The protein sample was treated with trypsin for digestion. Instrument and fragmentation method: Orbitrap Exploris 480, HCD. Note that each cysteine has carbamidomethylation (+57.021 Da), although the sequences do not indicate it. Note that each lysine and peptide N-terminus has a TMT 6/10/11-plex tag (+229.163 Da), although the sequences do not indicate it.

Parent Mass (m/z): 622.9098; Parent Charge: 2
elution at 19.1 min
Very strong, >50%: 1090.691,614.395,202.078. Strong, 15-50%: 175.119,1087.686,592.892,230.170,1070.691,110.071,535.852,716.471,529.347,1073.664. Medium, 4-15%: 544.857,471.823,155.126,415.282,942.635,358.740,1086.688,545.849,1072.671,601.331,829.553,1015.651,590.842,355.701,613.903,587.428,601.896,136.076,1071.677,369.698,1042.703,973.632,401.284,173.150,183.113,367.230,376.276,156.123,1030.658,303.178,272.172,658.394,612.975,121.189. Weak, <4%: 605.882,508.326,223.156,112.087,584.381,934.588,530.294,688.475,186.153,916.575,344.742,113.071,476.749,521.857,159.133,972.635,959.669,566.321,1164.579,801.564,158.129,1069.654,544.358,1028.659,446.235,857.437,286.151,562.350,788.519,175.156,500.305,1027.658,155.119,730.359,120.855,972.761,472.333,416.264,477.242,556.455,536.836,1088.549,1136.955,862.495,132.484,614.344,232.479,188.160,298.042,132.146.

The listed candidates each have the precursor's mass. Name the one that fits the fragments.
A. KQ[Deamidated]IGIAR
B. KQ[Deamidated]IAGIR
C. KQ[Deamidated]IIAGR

Option: C; peptide: KQ[Deamidated]IIAGR. Looking at matched b and y ions, we get 9 for A, 9 for B and 12 for C.

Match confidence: 95%
Ions assigned:
- y1+, 175.119
- y3+, 303.178
- y4+, 416.264
- y5+, 529.347
- y6+, 658.394
- b1+, 587.428
- b2+, 716.471
- b3+, 829.553
- b4+, 942.635
- b4++, 471.823
- b6+, 1070.691
- b6++, 535.852
- y3-NH3+, 286.151
- a2+, 688.475
- a3+, 801.564
- a6+, 1042.703
- precursor-H2O++, 613.903
- precursor-NH3++, 614.395
- R-NH3 immonium, 112.087
- whole tag, 230.170